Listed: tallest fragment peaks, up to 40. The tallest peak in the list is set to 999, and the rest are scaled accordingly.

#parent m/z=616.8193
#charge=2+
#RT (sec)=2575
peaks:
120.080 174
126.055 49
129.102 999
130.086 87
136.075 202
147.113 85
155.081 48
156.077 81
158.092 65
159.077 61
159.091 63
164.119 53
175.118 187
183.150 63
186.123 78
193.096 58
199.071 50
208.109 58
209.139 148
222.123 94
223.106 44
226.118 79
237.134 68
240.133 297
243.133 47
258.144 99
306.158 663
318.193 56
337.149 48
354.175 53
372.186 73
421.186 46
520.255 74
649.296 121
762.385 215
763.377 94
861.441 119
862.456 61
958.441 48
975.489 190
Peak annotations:
175.118  y1 +R
306.158  y2 +M
421.186  y3 +D
520.255  y4 +V
649.296  y5 +E
762.385  y6 +L
861.441  y7 +V
975.489  y8 +N
258.144  b2 +EK
372.186  b3 +N
158.092  y1-NH3
240.133  b2-H2O
354.175  b3-H2O
243.133  LE internal
Likeliest peptide: EKNVLEVDMR 99%
PTMs: none; Calculated monoisotopic mass: 1231.6231 Da; Error: +0.8 ppm; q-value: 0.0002; Observed mass: 1231.624 Da

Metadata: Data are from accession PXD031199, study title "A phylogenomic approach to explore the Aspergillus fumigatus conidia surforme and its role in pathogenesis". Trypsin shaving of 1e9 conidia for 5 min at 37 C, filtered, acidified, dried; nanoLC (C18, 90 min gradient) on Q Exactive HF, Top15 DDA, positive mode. Sample details: material: conidial surface peptides (trypsin shaving); medium: potato dextrose agar. Digestion was done with trypsin. Mass spectrometer: Q Exactive HF.